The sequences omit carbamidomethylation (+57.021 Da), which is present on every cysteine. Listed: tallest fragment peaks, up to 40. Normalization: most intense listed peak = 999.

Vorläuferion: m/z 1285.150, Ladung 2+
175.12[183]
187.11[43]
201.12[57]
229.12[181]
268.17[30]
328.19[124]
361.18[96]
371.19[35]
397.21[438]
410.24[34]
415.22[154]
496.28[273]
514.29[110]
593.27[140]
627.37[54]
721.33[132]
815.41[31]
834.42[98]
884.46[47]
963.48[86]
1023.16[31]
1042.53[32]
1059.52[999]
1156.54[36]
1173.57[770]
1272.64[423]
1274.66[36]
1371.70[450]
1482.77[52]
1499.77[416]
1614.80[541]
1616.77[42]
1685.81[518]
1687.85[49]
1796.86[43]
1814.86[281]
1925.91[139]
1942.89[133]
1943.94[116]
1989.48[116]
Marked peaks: {"175.12": "y1", "187.11": "internal-VS", "201.12": "a2", "229.12": "b2", "328.19": "b3", "361.18": "y3", "371.19": "internal-LQE", "397.21": "b4-H2O", "410.24": "internal-VVNP", "415.22": "b4", "496.28": "b5-H2O", "514.29": "b5", "593.27": "y5", "627.37": "b6", "721.33": "y6", "834.42": "y7", "884.46": "b8", "1059.52": "y9", "1156.54": "y10-NH3", "1173.57": "y10", "1272.64": "y11", "1371.70": "y12", "1499.77": "y13", "1614.80": "y14", "1685.81": "y15", "1796.86": "y16-H2O", "1814.86": "y16", "1925.91": "y17-NH3", "1942.89": "y17"}
Proposed peptide: DLVSVLQEAN(deam)QVVNPQLQTMADR (confidence 0.98)
Chemical formula: C108H181N31O39S; Calculated mass: 2568.2854 Da; Bond coverage: 18 of 22; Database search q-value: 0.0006; Residues whose order the peaks leave open: D1-L2, P15-Q16, T19-M20, A21-D22

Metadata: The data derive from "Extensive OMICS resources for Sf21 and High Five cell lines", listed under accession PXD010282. The study's record names Spodoptera frugiperda and Trichoplusia ni. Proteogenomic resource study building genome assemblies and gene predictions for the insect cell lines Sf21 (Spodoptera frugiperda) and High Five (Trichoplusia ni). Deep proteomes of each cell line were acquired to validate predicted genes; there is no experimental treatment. Experimental condition: strain: High Five; material: cells; extract: tryptic peptides, high pH reversed-phase prefractionated; method: MaxQuant Andromeda peak list, HCD FTMS. The digest was prepared with trypsin. The software merged each recognised isotope cluster into one peak at charge 1.